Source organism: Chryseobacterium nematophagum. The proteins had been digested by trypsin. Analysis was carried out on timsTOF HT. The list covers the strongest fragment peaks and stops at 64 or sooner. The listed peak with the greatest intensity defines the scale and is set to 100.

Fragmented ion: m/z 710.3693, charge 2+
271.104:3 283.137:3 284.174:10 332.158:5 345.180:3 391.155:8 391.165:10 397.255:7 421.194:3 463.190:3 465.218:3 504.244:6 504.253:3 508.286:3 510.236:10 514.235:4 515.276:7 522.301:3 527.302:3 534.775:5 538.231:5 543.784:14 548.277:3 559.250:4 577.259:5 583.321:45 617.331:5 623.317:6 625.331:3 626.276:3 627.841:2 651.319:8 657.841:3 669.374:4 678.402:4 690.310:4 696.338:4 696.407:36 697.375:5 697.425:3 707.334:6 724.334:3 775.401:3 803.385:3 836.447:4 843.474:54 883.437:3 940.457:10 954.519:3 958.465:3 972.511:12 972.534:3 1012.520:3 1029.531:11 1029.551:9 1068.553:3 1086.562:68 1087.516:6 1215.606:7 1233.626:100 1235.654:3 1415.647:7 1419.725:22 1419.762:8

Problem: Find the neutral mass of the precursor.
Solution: By the relation M = (m/z − 1.00728) × 2, M is 1418.724 Da.

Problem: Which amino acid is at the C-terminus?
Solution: Lysine, i.e. K.

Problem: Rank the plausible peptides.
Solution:
1. SVFGGEFLGEIHK 0.99

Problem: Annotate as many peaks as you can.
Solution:
- y2, 284.174
- FGGE internal, 391.165
- y3, 397.255
- y4-H2O, 508.286
- y9^2+, 515.276
- y10-H2O^2+, 534.775
- y10^2+, 543.784
- b6-H2O, 559.250
- b6, 577.259
- y5, 583.321
- y12-H2O^2+, 657.841
- y6-H2O, 678.402
- a7, 696.338
- y6, 696.407
- b7, 724.334
- y7, 843.474
- y8-H2O, 954.519
- y8, 972.511
- y9-NH3, 1012.520
- y9, 1029.531
- y10-H2O, 1068.553
- y10, 1086.562
- y11-H2O, 1215.606
- y11, 1233.626
- parent, 1419.725

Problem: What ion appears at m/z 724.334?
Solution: For m/z 724.334, the assignment is b7: the first 7 residues (SVFGGEF), charge 1+.

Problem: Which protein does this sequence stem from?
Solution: VOC family protein (D1632_12815, A0A3M7L8F0), residues 23 to 35.

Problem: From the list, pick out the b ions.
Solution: b6 and b7.